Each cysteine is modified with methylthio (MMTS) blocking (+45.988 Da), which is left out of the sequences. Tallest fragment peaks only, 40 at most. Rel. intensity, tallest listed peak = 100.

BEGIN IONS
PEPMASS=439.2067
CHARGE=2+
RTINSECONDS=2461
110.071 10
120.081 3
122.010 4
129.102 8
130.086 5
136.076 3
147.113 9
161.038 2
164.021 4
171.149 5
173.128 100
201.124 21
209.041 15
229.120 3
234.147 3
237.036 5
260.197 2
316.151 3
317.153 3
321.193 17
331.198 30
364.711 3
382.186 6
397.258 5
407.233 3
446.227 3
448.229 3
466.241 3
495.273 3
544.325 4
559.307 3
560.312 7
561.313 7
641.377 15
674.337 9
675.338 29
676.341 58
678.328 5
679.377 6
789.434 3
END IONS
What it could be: {"CSPFHLK": "confident, 99%"}
Molecular formula: C39H60N10O9S2
Calculated mass: 876.3986 Da
Precursor mass error: +0.3 ppm
Share of listed intensity explained: 27%
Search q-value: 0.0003
Organism: Rattus norvegicus
Peak annotations:
- y1, 147.113
- y2, 260.197
- y3, 397.258
- y4, 544.325
- y5, 641.377
- y5²⁺, 321.193
- y6²⁺, 364.711
- b2, 237.036
- y1-H2O, 129.102
- y1-NH3, 130.086
- a1, 122.010
- a2, 209.041
- int PFH, 382.186
- int PFHL, 495.273
- imm(H), 110.071
- imm(F), 120.081

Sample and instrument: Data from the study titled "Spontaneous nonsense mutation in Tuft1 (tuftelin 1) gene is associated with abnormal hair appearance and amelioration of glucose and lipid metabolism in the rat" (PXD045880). Organism(s): Rattus norvegicus. The sample: strain: BXH6 recombinant inbred; material: liver; genotype: wild type. Protease for the digest: trypsin. Setup: Orbitrap Exploris 480, HCD.